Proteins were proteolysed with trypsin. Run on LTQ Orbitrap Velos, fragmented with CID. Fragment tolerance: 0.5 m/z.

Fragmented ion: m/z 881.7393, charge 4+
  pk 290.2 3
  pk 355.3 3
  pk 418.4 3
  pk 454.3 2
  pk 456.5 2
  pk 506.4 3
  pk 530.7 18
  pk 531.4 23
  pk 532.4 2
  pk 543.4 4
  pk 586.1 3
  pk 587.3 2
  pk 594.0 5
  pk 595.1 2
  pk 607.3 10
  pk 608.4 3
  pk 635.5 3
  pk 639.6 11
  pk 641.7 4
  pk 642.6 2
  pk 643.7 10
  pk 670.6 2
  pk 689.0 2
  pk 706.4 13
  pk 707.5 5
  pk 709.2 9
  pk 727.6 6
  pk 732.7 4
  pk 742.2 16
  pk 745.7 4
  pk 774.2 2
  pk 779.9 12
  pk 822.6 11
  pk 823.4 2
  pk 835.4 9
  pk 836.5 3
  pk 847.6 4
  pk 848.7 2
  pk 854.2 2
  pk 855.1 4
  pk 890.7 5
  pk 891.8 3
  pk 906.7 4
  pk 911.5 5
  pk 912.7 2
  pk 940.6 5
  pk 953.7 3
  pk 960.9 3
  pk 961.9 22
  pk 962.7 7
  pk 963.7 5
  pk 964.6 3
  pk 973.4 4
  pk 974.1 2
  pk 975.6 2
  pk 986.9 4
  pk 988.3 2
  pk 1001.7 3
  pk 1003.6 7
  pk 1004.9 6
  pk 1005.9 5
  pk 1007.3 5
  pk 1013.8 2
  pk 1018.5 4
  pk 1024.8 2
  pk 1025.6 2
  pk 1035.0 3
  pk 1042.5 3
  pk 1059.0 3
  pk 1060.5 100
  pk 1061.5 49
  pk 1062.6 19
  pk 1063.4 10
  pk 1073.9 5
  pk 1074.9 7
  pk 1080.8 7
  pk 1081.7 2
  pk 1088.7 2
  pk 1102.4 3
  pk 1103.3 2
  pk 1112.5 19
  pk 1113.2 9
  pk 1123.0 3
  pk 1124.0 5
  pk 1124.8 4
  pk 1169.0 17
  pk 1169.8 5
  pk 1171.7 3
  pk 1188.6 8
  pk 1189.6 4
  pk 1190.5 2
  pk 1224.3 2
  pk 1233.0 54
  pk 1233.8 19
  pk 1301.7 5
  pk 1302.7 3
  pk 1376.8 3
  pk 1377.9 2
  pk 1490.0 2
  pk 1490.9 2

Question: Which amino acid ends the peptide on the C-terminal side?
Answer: R, that is, arginine.

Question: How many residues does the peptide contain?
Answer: 26 residues in total.

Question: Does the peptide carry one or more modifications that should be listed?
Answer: Yes, the following: an iTRAQ 8-plex tag on the N-terminus, carbamidomethylation on C8 and an iTRAQ 8-plex tag on K11.

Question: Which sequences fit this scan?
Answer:
* (+304.21)-LLPVYLNC(+57.02)VLK(+304.21)SDVLQPGAEVTTDDR: 99%

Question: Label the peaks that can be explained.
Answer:
m/z 290.2: y2
m/z 506.4: y4
m/z 530.7: y10^2
m/z 531.4: b2
m/z 532.4: b2 isotope
m/z 607.3: y5
m/z 608.4: y5 isotope
m/z 639.6: b8^2
m/z 706.4: y6
m/z 707.5: y6 isotope
m/z 727.6: b4
m/z 835.4: y7
m/z 836.5: y7 isotope
m/z 890.7: b5
m/z 891.8: b5 isotope
m/z 961.9: b11^2
m/z 1060.5: y10
m/z 1061.5: y10 isotope
m/z 1112.5: b14^2
m/z 1169.0: b15^2
m/z 1188.6: y11
m/z 1189.6: y11 isotope
m/z 1233.0: b16^2
m/z 1301.7: y12
m/z 1302.7: y12 isotope
m/z 1376.8: b9
m/z 1377.9: b9 isotope
m/z 1490.0: b10
m/z 1490.9: b10 isotope

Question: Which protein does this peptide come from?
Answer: SEC24 homolog C, COPII coat complex component (Sec24c, A0A0G2K626, Rattus norvegicus), residues 927 to 952.

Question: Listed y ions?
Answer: y2, y4, y5, y6, y7, y10, y11 and y12.

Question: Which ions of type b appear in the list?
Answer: b2, b4, b5, b8, b9, b10, b11, b14, b15 and b16.